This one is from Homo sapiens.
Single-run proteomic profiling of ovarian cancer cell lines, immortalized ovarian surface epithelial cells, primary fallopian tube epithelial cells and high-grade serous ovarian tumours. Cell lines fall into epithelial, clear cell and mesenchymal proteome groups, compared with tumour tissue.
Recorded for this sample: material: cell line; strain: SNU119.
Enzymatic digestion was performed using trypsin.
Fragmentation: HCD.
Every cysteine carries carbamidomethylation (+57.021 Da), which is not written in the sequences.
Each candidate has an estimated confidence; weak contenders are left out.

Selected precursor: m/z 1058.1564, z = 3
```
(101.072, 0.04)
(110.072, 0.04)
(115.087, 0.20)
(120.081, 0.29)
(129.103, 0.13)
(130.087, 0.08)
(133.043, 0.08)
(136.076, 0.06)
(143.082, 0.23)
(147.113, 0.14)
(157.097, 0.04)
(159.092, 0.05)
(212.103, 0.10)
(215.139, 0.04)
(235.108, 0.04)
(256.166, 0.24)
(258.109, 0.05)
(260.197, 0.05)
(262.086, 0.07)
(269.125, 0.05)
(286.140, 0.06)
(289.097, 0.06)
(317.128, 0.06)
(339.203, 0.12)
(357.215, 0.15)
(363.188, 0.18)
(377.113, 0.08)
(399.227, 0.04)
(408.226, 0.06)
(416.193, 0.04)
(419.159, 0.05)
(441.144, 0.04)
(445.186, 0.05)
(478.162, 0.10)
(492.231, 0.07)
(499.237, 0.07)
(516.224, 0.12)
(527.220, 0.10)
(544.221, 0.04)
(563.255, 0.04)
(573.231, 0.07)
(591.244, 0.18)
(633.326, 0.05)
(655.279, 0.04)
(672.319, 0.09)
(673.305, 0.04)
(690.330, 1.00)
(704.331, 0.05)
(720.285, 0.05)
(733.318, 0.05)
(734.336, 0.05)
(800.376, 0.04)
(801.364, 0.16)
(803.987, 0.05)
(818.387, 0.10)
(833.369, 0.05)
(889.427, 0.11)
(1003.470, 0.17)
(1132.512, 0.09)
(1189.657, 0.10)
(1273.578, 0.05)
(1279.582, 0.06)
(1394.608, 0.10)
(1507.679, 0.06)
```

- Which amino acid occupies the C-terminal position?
  The residue is lysine (K).

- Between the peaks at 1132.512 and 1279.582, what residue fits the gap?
  The two peaks differ by 147.070; this matches phenylalanine (F), residue mass 147.068.

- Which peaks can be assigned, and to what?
  147.113 y(1); 363.188 y(3); 492.231 y(4); 690.330 y(6); 818.387 y(7); 889.427 y(8); 1003.470 y(9); 1132.512 y(10); 1279.582 y(11); 1394.608 y(12); 1507.679 y(13); 143.082 b(1); 256.166 b(2); 357.215 b(3); 733.318 b(6); 129.103 y(1)-H2O; 130.087 y(1)-NH3; 672.319 y(6)-H2O; 673.305 y(6)-NH3; 800.376 y(7)-H2O; 801.364 y(7)-NH3; 339.203 b(3)-H2O; 499.237 b(4)-H2O; 115.087 a(1); 212.103 int(PN); 215.139 int(LT); 258.109 int(EQ); 262.086 int(TC); 269.125 int(GPN); 377.113 int(CTD); 408.226 int(FFL); 416.193 int(GPNF); 478.162 int(TCTD); 101.072 immonium Q; 120.081 immonium F; 133.043 immonium C(cam)

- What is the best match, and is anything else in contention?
  [+43.0058]-VLTCTDLEQGPNFFLDFENAQPTESEK
Confidence in the match: 99%

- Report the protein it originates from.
  CYFIP-related Rac1 interactor B (CYRIB, Q9NUQ9), residues 7 to 33.

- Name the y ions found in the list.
  y1, y3, y4, y6, y7, y8, y9, y10, y11, y12 and y13.